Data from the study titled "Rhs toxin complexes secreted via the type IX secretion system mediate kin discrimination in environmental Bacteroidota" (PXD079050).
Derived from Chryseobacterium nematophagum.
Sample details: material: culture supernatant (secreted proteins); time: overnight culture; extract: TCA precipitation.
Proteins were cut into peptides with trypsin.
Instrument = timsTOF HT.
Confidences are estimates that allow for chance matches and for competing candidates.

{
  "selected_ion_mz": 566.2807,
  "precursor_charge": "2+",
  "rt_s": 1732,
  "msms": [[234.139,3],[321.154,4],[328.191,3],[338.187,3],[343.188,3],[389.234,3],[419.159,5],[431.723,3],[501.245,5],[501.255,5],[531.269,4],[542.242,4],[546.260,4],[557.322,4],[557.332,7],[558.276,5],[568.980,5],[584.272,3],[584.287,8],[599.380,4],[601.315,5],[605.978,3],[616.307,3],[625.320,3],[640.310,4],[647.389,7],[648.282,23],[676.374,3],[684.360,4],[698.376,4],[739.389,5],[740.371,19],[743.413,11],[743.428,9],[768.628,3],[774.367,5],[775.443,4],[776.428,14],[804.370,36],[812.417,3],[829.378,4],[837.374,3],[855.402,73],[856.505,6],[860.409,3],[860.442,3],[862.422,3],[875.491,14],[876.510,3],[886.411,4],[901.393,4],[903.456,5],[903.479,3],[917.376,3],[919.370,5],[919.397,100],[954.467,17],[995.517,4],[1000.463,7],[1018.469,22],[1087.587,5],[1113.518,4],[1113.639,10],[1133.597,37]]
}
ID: IVDGVM[Oxidation]YYR
Match confidence: very high
PTMs: oxidation on M6; Chemical formula: C51H78N12O15S; Theoretical neutral mass: 1130.5430 Da; Error: +3.4 ppm; Intensity explained: 55%; Bonds covered: 6 of 8; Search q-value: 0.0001
Peak annotations: 338.187 is y2, 501.245 is y3, 648.282 is y4, 804.370 is y6, 919.397 is y7, 1018.469 is y8, 328.191 is b3, 321.154 is y2-17, 584.287 is y4-64, 740.371 is y6-64, 855.402 is y7-64, 901.393 is y7-18, 954.467 is y8-64, 1000.463 is y8-18, 419.159 is int(DGVM[Oxidation])